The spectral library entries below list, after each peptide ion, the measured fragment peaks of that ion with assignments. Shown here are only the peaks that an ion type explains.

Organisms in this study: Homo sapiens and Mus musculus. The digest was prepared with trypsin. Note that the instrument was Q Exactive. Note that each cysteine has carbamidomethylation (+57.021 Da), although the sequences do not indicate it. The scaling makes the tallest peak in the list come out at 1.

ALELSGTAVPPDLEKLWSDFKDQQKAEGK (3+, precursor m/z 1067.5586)
[
314.170 0.184 b3
404.212 0.032 y4
427.254 0.037 b4
514.289 0.028 b5
654.345 0.034 b7-H2O
672.354 0.023 b7
680.359 0.042 internal-PPDLEK
725.383 0.067 b8-H2O
743.393 0.044 b8
771.403 0.027 y7-NH3
788.427 0.045 y7
824.453 0.039 b9-H2O
842.462 0.044 b9
903.447 0.024 y8
1171.099 0.033 y20-H2O 2+
1171.595 0.095 y20-NH3 2+
1178.615 0.049 y10
1180.102 0.394 y20 2+
1180.600 1.000 y20 2+ isotope
1229.646 0.052 y21 2+
1265.164 0.031 y22 2+
1315.681 0.025 y23 2+
1316.181 0.057 y23 2+ isotope
1344.199 0.042 y24 2+
1379.199 0.032 y25-NH3 2+
1380.673 0.040 y12
1387.708 0.043 y25 2+
1566.754 0.036 y13
1567.755 0.037 y13 isotope
1679.835 0.022 y14
]
Certainty: 99%

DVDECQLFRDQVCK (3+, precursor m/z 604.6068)
[
129.102 0.121 y1-H2O
130.086 0.036 y1-NH3
133.042 0.069 immonium C(cam)
147.112 0.065 y1
187.107 1.000 a2
215.101 0.156 b2
217.081 0.043 internal-DE-CO
245.075 0.057 internal-DE
260.105 0.037 internal-VC
289.094 0.036 internal-CQ
289.131 0.031 y2-H2O
290.114 0.019 y2-NH3
307.142 0.239 y2
330.127 0.035 b3
405.105 0.030 internal-DEC
406.209 0.034 y3
476.734 0.029 y7 2+
517.244 0.019 y4-NH3
533.280 0.025 y8 2+
534.268 0.034 y4
588.793 0.031 y9-NH3 2+
597.308 0.044 y9 2+
677.320 0.160 y10 2+
732.835 0.043 y11-H2O 2+
741.842 0.112 y11 2+
790.351 0.022 y12-H2O 2+
790.844 0.052 y12-NH3 2+
799.355 0.550 y12 2+
805.390 0.034 y6
952.458 0.054 y7
]
Certainty: 99%

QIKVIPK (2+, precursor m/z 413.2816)
[
70.066 0.942 immonium P
72.081 0.142 immonium V
84.045 0.087 immonium Q-NH3
84.081 0.646 immonium K-NH3
86.097 0.641 immonium L/I
101.071 0.059 a1
101.108 0.095 immonium K
129.102 1.000 y1-H2O
130.086 0.132 y1-NH3
147.112 0.336 y1
183.148 0.145 internal-IP-CO
211.143 0.060 internal-IP
214.154 0.148 a2
224.138 0.080 b2-H2O
226.154 0.281 b4-H2O 2+
242.148 0.043 b2
244.165 0.803 y2
292.710 0.040 y5 2+
331.224 0.037 b6-H2O 2+
341.254 0.065 internal-IKV
352.234 0.037 b3-H2O
357.249 0.095 y3
404.275 0.737 precursor-H2O 2+
404.771 0.708 precursor-NH3 2+
451.303 0.118 b4-H2O
452.285 0.179 b4-NH3
456.317 0.038 y4
469.313 0.077 b4
564.386 0.117 b5-H2O
565.370 0.206 b5-NH3
582.395 0.043 b5
584.413 0.081 y5
]
Certainty: 98%

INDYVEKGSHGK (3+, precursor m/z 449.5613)
[
102.055 0.043 immonium E
110.071 0.100 immonium H
129.102 0.357 y1-H2O
130.086 0.053 y1-NH3
136.075 0.430 immonium Y
147.113 0.098 y1
171.099 0.065 y3 2+
186.123 0.054 y2-H2O
200.139 0.048 a2
202.082 0.091 internal-ND-CO
204.134 0.289 y2
211.107 0.084 b2-NH3
228.133 0.108 b2
230.077 0.367 internal-ND
235.143 0.115 internal-YV-CO
251.102 0.187 internal-DY-CO
263.139 0.065 internal-YV
279.097 0.164 internal-DY
341.192 0.094 y3
343.160 0.046 b3
371.694 0.048 y7 2+
378.165 0.037 internal-DYV
393.140 0.387 internal-NDY
421.229 0.166 y8 2+
428.226 0.057 y4
467.234 0.046 y5-H2O
485.246 0.375 y5
492.209 0.071 internal-NDYV
493.754 0.044 y9-H2O 2+
502.760 0.395 y9 2+
551.273 0.065 y10-H2O 2+
560.274 0.454 y10 2+
608.291 0.143 y11-H2O 2+
608.783 0.516 y11-NH3 2+
613.341 0.259 y6
617.296 1.000 y11 2+
724.372 0.127 y7-H2O
742.384 0.470 y7
841.451 0.334 y8
1004.515 0.106 y9
]
Certainty: 99%

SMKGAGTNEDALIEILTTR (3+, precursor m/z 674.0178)
[
157.133 0.040 internal-AL-CO
175.118 0.151 y1
185.127 0.039 internal-AL
187.143 0.035 internal-LT-CO
191.084 0.099 a2
199.180 0.096 internal-LI-CO
215.138 0.110 internal-LT
219.078 0.050 b2
227.174 0.051 internal-LI
243.133 0.149 internal-IE
244.092 0.036 internal-NE
276.165 0.087 y2
356.217 0.046 internal-LIE
377.213 0.356 y3
475.229 0.061 b5
490.297 0.387 y4
496.208 0.089 b10 2+
522.723 0.051 b11-H2O 2+
531.728 0.070 b11 2+
603.380 0.507 y5
633.295 0.046 b7
714.415 0.063 y6-H2O
732.422 1.000 y6
747.341 0.061 b8
845.507 0.645 y7
991.409 0.077 b10
1029.625 0.087 y9
1044.428 0.044 b11-H2O
1045.429 0.049 b11-NH3
1062.445 0.235 b11
1144.649 0.056 y10
1157.517 0.042 b12-H2O
1158.513 0.047 b12-NH3
1175.532 0.199 b12
1417.648 0.040 b14
]
Certainty: 99%